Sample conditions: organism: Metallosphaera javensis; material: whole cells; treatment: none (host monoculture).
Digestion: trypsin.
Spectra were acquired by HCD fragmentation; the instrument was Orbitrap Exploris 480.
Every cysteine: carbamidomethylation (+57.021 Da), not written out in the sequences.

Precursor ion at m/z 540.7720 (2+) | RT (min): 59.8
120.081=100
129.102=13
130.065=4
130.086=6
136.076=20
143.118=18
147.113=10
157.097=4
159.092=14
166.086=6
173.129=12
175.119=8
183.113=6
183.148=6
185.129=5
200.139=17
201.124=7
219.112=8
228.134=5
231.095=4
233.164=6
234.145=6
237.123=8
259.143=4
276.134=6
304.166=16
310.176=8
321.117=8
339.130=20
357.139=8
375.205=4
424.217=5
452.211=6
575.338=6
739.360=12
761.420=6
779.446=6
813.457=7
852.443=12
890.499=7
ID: DGFWIVESK
Probability: 0.99
Mods: none
Calculated mass: 1079.5288 Da
Error: +0.6 ppm
Bond coverage: 4 of 8
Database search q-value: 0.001
Neutral mass: 1079.529 Da
What each peak is: {"120.081": "Imm-F", "129.102": "y1-H2O+", "130.086": "y1-NH3+", "147.113": "y1+", "159.092": "Imm-W", "234.145": "y2+", "575.338": "y5+", "761.420": "y6+"}